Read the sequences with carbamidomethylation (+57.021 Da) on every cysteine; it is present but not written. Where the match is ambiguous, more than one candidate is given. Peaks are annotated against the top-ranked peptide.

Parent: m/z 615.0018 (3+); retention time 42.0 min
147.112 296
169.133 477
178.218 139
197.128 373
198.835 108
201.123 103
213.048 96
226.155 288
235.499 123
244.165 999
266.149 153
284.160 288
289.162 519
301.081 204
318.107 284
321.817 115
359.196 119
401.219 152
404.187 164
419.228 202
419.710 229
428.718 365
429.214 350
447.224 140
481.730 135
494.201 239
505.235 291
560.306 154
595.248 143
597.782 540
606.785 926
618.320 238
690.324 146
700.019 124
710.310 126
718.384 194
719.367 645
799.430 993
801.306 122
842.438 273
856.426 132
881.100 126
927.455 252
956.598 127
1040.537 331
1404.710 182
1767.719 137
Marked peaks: 147.112 (y_1 +K); 244.165 (y_2 +P); 359.196 (y_3 +D); 842.438 (y_8); 197.128 (b_2 +[+26.0157]-VA); 284.160 (b_3 +S); 447.224 (b_4 +Y); 560.306 (b_5 +I); 226.155 (y_2-H2O); 266.149 (b_3-H2O); 429.214 (b_4-H2O); 169.133 (a_2); 419.228 (a_4)
Rank 1: [+26.0157]-VASYILSLQGSNPKDPK (fairly high, 90%)
Modifications: an acetaldehyde adduct on the N-terminus
Calculated mass: 1841.9887 Da
Bonds covered: 8 of 16
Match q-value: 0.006
Protein's organism: Flavobacterium johnsoniae
Precursor neutral mass: 1841.984 Da
Order not shown by the fragments: V1-A2, L6-Q9, G10-K14

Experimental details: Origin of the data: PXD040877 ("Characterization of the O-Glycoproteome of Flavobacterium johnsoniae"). The sample was sourced from Flavobacterium johnsoniae UW101. Conditions of this sample: strain: UW101; extract: SDS-PAGE gel bands, trypsin digest. Proteins were digested with trypsin. The spectra were recorded on Orbitrap Fusion Lumos.